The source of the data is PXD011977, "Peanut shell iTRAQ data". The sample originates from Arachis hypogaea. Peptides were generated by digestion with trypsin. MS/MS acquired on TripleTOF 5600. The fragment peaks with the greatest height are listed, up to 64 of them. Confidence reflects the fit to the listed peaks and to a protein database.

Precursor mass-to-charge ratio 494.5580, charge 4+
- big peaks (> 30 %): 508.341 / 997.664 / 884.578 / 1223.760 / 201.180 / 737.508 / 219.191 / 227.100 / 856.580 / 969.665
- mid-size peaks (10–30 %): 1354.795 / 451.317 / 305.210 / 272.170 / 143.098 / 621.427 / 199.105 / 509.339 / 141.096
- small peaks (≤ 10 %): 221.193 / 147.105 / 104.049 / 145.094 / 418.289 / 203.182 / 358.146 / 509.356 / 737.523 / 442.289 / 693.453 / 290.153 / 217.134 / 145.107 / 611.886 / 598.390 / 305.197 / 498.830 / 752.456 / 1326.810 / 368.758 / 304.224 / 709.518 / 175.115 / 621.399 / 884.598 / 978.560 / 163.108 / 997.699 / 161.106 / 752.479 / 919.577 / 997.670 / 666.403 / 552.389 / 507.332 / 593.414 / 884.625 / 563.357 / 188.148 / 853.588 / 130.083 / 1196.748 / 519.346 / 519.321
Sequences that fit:
* [iTRAQ8plex]-K[iTRAQ8plex]FIPEMIGK[iTRAQ8plex] (99%)
PTMs: an iTRAQ 8-plex tag on the N-terminus, an iTRAQ 8-plex tag on K1 and an iTRAQ 8-plex tag on K9
Calculated mass: 1974.2104 Da
Mass error: -3.8 ppm
Cleavages seen: 7 of 8
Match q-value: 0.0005
Order not fixed by the main ion series: P4-E5
Annotation: {"227.100": "int(PE)", "305.210": "intact tag", "451.317": "y1", "508.341": "y2", "509.339": "y2 M+1", "621.427": "y3", "709.518": "a1", "737.508": "b1", "752.456": "y4", "856.580": "a2", "884.578": "b2", "969.665": "a3", "978.560": "y6", "997.664": "b3", "1223.760": "b5", "1326.810": "a6", "1354.795": "b6"}